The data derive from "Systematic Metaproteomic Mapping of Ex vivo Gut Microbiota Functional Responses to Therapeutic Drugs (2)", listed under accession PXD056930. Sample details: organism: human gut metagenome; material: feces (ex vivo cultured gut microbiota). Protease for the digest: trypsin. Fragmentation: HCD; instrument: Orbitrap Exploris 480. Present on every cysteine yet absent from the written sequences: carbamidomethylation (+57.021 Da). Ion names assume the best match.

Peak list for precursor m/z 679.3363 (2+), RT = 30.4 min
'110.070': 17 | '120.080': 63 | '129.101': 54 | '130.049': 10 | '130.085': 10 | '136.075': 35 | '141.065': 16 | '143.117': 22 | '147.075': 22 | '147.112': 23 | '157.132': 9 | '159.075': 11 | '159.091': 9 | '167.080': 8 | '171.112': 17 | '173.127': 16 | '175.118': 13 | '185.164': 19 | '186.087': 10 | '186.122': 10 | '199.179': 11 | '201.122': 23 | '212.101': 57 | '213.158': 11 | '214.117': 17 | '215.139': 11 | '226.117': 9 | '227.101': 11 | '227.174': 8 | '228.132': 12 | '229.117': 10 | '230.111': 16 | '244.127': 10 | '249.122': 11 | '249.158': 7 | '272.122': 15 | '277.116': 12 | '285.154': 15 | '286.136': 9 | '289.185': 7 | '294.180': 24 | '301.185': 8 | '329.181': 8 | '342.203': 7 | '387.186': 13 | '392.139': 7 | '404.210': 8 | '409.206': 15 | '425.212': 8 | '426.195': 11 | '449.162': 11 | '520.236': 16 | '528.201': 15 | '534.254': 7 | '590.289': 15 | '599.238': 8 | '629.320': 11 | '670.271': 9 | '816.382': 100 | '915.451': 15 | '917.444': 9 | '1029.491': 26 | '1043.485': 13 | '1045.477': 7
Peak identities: 147.112 = y1, 289.185 = y3, 404.210 = y4, 590.289 = y5, 816.382 = y7, 915.451 = y8, 1029.491 = y9, 159.075 = b2, 230.111 = b3, 329.181 = b4, 129.101 = y1-H2O, 130.085 = y1-NH3, 201.122 = y2-NH3, 387.186 = y4-NH3, 141.065 = b2-H2O, 212.101 = b3-H2O, 425.212 = b5-H2O, 426.195 = b5-NH3, 301.185 = a4, 285.154 = int. AVN, 528.201 = int. PEWD, 599.238 = int. PEWDA, 159.091 = imm(W)
Peptide: GTAVNVPEWDAAK (good, 90%)
Elemental formula: C60H92N16O20
Monoisotopic mass: 1356.6674 Da
Intensity explained: 45%
Bond coverage: 9 of 12